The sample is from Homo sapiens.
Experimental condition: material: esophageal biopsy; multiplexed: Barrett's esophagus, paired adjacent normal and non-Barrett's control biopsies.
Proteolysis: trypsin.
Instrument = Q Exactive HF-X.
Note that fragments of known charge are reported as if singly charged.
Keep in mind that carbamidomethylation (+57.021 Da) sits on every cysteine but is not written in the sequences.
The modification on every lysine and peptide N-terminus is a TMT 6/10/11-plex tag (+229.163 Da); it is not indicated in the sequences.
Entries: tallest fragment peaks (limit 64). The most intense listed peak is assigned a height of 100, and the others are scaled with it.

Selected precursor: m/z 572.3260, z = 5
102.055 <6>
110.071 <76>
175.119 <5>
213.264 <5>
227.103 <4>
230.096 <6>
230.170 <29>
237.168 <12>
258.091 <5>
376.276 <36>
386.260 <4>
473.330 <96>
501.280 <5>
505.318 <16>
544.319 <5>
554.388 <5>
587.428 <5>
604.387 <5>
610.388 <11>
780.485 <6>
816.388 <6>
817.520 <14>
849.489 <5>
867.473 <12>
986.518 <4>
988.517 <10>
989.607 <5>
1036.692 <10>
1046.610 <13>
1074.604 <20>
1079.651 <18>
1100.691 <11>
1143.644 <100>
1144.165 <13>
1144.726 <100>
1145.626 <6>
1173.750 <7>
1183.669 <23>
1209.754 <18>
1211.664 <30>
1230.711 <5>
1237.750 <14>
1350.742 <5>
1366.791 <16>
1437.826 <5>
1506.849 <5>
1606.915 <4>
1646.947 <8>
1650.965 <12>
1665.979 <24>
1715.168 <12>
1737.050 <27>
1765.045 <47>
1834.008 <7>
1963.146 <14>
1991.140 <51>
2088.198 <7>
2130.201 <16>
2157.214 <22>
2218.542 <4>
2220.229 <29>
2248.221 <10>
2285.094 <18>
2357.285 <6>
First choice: TKEPCHPKVPEPCHPK (0.99)
Elemental formula: C116[13C]16H213N29[15N]4O32S2
Calculated mass: 2856.5914 Da
Backbone bonds with an ion: 10 of 15
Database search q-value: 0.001
Observed mass: 2856.594 Da
Order not fixed by the main ion series: T1-E3, P4-C5, P7-K8, P10-E11
Identified fragments: 376.28 [y1], 473.33 [y2], 237.17 [y2++], 610.39 [y3], 867.47 [y5], 1646.95 [y10], 817.52 [b3], 1074.60 [b5], 1211.66 [b6], 1665.98 [b8], 1765.05 [b9], 1991.14 [b11], 2088.20 [b12], 2248.22 [b13], 1046.61 [a5], 1183.67 [a6], 1737.05 [a9], 1963.15 [a11], 2220.23 [a13], 554.39 [internal PKV], 780.49 [internal PKVPE], 102.06 [immonium E], 110.07 [immonium H], 230.17 [cleaved tag]